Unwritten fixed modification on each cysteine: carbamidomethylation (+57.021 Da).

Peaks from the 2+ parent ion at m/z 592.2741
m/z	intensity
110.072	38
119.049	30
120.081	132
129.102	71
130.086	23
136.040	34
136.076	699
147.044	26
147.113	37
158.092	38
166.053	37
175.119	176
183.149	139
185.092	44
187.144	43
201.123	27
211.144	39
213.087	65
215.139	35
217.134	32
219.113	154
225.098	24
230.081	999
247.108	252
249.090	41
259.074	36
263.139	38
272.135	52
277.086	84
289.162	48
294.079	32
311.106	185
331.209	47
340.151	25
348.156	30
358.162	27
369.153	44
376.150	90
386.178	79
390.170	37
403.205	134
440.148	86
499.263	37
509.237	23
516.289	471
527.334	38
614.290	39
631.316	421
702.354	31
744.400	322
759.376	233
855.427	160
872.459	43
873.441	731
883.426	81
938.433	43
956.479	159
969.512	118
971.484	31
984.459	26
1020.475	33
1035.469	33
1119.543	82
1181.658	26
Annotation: y1 +R = 175.119, y2 +N = 289.162, y3 +N = 403.205, y4 +I = 516.289, y5 +D = 631.316, y6 +L = 744.400, y7 +E = 873.441, y8 +M[+15.9949] = 1020.475, b2 +YM[+15.9949] = 311.106, b3 +E = 440.148, y1-NH3 = 158.092, y2-NH3 = 272.135, y3-NH3 = 386.178, y4-NH3 = 499.263, y5-NH3 = 614.290, y7-H2O = 855.427, y8-CH4SO = 956.479, b2-CH4SO = 247.108, b3-CH4SO = 376.150, int. M[+15.9949]E-CO = 249.090, int. M[+15.9949]E-H2O = 259.074, int. M[+15.9949]E = 277.086, int. ELD-H2O = 340.151, int. ELD = 358.162, int. M[+15.9949]EL = 390.170, imm Y = 136.076
Ranked matches:
  YM[+15.9949]ELDINNR (very high, 99%)
Elemental formula: C49H78N14O18S
Matched intensity: 60%
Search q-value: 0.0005
Observed mass: 1182.534 Da

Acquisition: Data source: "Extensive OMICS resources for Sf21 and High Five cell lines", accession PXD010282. Organisms in this study: Spodoptera frugiperda and Trichoplusia ni. The sample: strain: Sf21; material: cells; extract: tryptic peptides, high pH reversed-phase prefractionated; method: MaxQuant Andromeda peak list, HCD FTMS. Digest: trypsin. Fragment peaks have been charge-reduced to 1+ wherever their charge could be determined.